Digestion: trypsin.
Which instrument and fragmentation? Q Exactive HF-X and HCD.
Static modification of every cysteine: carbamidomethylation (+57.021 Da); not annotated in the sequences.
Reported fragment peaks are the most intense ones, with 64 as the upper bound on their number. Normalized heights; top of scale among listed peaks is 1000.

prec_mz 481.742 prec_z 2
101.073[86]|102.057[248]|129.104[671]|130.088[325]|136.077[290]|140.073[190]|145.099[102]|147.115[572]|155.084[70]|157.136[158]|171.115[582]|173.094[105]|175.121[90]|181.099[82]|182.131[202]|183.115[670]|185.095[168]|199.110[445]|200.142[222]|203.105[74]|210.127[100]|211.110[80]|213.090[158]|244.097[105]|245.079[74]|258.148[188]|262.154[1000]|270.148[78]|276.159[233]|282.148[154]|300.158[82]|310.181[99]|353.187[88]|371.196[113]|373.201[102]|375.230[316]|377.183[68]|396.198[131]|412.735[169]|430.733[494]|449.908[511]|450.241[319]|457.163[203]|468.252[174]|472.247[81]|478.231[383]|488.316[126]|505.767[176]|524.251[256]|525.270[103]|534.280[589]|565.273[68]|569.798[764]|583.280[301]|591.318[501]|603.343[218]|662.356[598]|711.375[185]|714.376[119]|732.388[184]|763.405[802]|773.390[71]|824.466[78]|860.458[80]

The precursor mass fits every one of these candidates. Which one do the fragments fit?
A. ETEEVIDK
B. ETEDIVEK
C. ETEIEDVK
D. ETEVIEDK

B. Per candidate, the matched b and y ions number 4 for A, 6 for B, 3 for C and 3 for D.

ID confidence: very high
Peak annotations: 102.057 a1 | 129.104 y1-H2O | 130.088 y1-NH3 | 147.115 y1 | 203.105 a2 | 213.090 b2-H2O | 258.148 y2-H2O | 276.159 y2 | 375.230 y3 | 457.163 b4-H2O | 488.316 y4 | 603.343 y5 | 714.376 y6-H2O | 732.388 y6
Likely also present: TPTALTDSR (2+, m/z 481.26): 175.121 y1 | 199.110 b2 | 262.154 y2 | 300.158 b3 | 371.196 b4 | 377.183 y3 | 478.231 y4 | 591.318 y5 | 662.356 y6 | 763.405 y7 | 860.458 y8